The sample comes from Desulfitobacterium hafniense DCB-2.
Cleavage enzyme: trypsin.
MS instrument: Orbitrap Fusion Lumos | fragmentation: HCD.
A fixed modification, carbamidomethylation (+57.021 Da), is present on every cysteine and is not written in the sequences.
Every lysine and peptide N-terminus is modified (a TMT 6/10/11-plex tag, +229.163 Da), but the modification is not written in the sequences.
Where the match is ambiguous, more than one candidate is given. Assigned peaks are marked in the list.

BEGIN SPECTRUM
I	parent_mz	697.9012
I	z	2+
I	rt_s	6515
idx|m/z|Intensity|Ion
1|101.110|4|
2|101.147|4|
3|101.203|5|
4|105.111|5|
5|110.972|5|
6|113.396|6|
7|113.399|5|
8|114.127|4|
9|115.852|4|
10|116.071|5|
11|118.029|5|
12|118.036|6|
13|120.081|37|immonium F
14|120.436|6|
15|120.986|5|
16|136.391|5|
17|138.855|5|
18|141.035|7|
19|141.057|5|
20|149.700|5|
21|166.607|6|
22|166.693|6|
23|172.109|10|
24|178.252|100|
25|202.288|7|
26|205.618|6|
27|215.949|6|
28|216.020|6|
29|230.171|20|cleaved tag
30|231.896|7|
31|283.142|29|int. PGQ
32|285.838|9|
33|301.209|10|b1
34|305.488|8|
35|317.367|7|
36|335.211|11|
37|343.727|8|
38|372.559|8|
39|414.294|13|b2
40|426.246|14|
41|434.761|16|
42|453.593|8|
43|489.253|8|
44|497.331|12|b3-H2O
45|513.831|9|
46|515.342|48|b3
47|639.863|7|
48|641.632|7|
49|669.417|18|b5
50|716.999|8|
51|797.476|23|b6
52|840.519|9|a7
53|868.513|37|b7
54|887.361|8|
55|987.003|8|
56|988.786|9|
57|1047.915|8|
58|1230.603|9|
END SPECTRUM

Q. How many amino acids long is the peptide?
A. Residues: 11.

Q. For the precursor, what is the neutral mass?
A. Take the m/z, subtract 1.00728, multiply what remains by 2, and you get 1393.788 Da.

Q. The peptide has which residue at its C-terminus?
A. Residue: tyrosine (Y).

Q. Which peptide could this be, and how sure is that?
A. {"AITPGQAVVFY": "almost certain, 99%"}

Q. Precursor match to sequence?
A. By calculation the m/z is 697.8977, which means an error of +5.0 ppm.

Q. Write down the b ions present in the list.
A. b1, b2, b3, b5, b6 and b7.

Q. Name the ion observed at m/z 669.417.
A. You are looking at b5 at m/z 669.417, which corresponds to the first 5 residues (AITPG), charge 1+.